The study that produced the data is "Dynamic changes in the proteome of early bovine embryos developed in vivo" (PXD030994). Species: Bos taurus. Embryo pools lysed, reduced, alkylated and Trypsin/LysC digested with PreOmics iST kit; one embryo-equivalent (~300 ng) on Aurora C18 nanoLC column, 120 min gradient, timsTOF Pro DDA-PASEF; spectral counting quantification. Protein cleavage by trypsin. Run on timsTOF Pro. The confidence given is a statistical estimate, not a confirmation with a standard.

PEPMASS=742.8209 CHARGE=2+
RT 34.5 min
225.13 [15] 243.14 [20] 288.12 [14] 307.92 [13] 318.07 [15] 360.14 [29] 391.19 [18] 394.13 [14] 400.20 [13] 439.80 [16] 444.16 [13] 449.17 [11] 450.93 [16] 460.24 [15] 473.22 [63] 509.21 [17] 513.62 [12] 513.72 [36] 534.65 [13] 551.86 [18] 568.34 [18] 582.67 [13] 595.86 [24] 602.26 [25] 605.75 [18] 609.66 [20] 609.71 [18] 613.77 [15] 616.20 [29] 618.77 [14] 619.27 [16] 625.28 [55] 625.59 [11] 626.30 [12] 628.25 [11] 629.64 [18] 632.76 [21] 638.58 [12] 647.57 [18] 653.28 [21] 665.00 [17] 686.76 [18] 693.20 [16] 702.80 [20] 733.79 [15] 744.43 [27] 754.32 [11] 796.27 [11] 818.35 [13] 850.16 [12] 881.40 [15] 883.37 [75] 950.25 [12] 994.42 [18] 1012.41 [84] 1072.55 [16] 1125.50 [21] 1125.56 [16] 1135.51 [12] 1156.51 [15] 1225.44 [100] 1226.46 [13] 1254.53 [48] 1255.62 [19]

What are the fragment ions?
391.19 y3 +SER | 625.28 y5 +SF | 754.32 y6 +E | 883.37 y7 +E | 1012.41 y8 +E | 1125.50 y9 +L | 1254.53 y10 +E | 360.14 b3 +TEE | 473.22 b4 +L | 602.26 b5 +E | 618.77 y10-H2O(2+) | 619.27 y10-H2O(2+)+i

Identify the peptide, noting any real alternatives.
  TEELEEESFSER	99%

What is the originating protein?
Thyroid hormone receptor associated protein 3 (THRAP3, A0A3Q1NI32), residues 489 to 500.